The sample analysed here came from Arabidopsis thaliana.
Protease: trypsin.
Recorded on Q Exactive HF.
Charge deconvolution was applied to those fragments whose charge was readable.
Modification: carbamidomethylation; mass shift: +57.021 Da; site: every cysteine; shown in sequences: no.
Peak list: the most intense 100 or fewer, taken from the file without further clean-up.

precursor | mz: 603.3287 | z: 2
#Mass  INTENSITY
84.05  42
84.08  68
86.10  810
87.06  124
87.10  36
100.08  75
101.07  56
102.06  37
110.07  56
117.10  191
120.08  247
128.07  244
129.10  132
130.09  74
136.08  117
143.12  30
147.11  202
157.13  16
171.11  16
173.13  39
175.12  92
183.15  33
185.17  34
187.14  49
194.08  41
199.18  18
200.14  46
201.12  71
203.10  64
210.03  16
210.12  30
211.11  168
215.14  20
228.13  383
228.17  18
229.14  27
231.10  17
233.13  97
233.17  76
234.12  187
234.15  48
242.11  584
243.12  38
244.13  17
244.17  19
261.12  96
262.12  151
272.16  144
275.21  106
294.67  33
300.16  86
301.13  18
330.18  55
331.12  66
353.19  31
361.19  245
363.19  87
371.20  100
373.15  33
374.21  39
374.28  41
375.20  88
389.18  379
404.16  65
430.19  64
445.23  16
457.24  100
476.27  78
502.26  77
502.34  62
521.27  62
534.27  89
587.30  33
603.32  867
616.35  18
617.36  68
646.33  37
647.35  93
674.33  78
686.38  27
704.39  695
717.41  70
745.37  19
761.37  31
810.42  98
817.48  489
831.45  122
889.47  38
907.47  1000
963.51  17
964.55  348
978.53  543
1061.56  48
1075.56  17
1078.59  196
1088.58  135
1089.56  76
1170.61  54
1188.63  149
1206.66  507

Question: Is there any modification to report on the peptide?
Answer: No reportable modification.

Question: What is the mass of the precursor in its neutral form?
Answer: Applying (m/z − 1.00728) × 2 yields 1204.643 Da.

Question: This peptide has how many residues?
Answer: 10 residues in total.

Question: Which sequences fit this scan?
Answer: VQFNLQLSEK (confident)

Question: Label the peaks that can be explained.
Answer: 84.05 [imm E-H2O]; 84.08 [imm K-NH3]; 86.10 [imm L/I]; 87.06 [imm N]; 87.10 [imm L/I M+1]; 101.07 [imm Q]; 102.06 [imm E]; 120.08 [imm F]; 129.10 [y1-H2O]; 130.09 [y1-NH3]; 147.11 [y1]; 200.14 [a2]; 210.12 [b2-H2O]; 211.11 [b2-NH3]; 228.13 [b2]; 229.14 [b2 M+1]; 363.19 [y3]; 375.20 [b3]; 476.27 [y4]; 587.30 [y5-NH3]; 717.41 [y6]; 831.45 [y7]; 978.53 [y8]; 1088.58 [y9-H2O]; 1089.56 [y9-NH3]

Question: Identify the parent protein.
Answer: Elongator complex protein 5 (ELP5, F4IQJ2), residues 284 to 293 (other genes whose proteins hold it: 3).